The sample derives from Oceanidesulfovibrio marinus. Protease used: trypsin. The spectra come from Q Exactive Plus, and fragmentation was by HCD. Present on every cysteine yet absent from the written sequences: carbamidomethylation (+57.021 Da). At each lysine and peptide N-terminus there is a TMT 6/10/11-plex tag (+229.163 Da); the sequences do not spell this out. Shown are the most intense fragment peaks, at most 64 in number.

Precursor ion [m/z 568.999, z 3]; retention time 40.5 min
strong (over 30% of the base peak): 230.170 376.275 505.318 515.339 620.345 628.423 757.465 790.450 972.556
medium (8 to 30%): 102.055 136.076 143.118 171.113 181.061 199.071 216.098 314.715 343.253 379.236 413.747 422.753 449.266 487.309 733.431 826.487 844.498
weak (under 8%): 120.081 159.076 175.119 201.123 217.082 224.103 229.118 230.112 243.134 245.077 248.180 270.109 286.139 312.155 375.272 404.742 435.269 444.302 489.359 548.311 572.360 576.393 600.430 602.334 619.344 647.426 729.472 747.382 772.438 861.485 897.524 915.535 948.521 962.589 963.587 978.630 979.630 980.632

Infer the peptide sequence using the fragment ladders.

The precursor ion (m/z 568.999, charge 3+) has a neutral mass of 1703.975 Da.

We read the y series from the C-terminus, starting from water plus a proton (19.018):
y1 376.275: +357.257 = K(+229.16)
y2 505.318: +129.043 = E
y3 620.345: +115.027 = D
y4 733.431: +113.086 = L/I
y5 790.450: +57.019 = G
y6 861.485: +71.035 = A
y7 948.521: +87.036 = S
Final y -> MH+: 756.46 = unidentified residues

b ladder as read from the N-terminus, with a proton (1.007) as the base:
b1 343.253: +342.246 = L/I with the terminal +229.16
b2 444.302: +101.049 = T
b3 515.339: +71.037 = A
b4 628.423: +113.084 = L/I
b5 757.465: +129.042 = E
b6 844.498: +87.033 = S
b7 915.535: +71.037 = A
b8 972.556: +57.021 = G

Peptide: LTAIESAGLDEK | calculated mass: 1703.971 Da. These steps cannot tell L from I.

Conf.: high, 99%
Peak identities: {"y3": 620.345, "y1": 376.275, "y2": 505.318, "b3": 515.339, "b4": 628.423, "b5": 757.465, "b8": 972.556, "intact tag": 230.170, "y5": 790.450, "b6-H2O": 826.487, "int GL-CO": 143.118, "int ES-H2O": 199.071, "b6": 844.498, "immonium E": 102.055, "y4": 733.431, "int GL": 171.113, "y2-H2O": 487.309, "int SAG": 216.098, "b1": 343.253, "b2": 444.302, "b7": 915.535, "int GLD": 286.139, "y3-H2O": 602.334, "int SA": 159.076, "int LD": 229.118, "int DE": 245.077, "int ES": 217.082, "b7-H2O": 897.524, "y6": 861.485, "int LD-CO": 201.123, "a4": 600.430, "a5": 729.472, "y7": 948.521, "y5-H2O": 772.438, "int IE": 243.134}